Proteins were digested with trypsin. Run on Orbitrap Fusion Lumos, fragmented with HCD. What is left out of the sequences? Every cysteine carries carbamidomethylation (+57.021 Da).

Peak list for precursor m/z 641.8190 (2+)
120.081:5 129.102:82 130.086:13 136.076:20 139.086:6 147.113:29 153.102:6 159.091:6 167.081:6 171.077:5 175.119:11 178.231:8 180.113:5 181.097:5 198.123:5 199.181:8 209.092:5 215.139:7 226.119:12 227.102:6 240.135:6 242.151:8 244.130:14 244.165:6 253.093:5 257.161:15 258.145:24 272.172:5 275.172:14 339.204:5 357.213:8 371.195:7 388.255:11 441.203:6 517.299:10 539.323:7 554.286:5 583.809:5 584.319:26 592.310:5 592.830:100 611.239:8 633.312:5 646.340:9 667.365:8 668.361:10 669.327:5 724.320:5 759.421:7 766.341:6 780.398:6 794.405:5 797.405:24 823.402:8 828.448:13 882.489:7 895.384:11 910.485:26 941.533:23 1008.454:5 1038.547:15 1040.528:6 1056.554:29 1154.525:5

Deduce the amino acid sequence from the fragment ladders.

The precursor, m/z 641.8190 with charge state 2+, has neutral mass 1281.623 Da.

y ladder, read from the C-terminal end, beginning with water plus a proton (19.018):
y1 147.113: +128.095 = K
y2 275.172: +128.059 = Q
y3 388.255: +113.083 = L/I
y4 517.299: +129.044 = E
y5 646.340: +129.041 = E
y6 759.421: +113.081 = L/I
y 1154.525: +395.104 = a gap (residues unknown)
Difference between MH+ and the last y ion: 128.11 = K

Series: b; read from: N-terminus; start: a proton (1.007):
b2 244.130: +243.123 = a gap, perhaps D + K, or R + S
b3 357.213: +113.083 = L/I
b 766.341: +409.128 = a gap (residues unknown)
b 895.384: +129.043 = E
b 1008.454: +113.070 = L/I
Difference between MH+ less water and the last b ion: 256.17 = a gap, perhaps K + Q

Joining the ladders at b 244.130 and y 1154.525: 115.02 = D
Joining the ladders at b 357.213 and y 759.421: 167.00 = S(+79.97)

Sequence matched: KDLS(+79.97)LEEIQK (theoretical mass 1281.622 Da). The mass differences alone cannot distinguish L from I.

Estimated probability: 99%
Marked peaks:
ion	m/z
y1	147.11
y2	275.17
y3	388.26
y4	517.30
y5	646.34
y6	759.42
y9	1154.53
b2	244.13
b3	357.21
b6	766.34
b7	895.38
b8	1008.45
y1-H2O	129.10
y1-NH3	130.09
y2-H2O	257.16
y2-NH3	258.15
y7-H3PO4	828.45
y8-H3PO4	941.53
y9-H3PO4	1056.55
b2-H2O	226.12
b2-NH3	227.10
b3-H2O	339.20
b5-H3PO4	539.32
b6-H3PO4	668.36
b7-H3PO4	797.41
b8-H3PO4	910.49
b9-H3PO4	1038.55
p-H3PO4 2+	592.83
p-NH3 2+	633.31
int IQ	242.15
int EIQ	371.20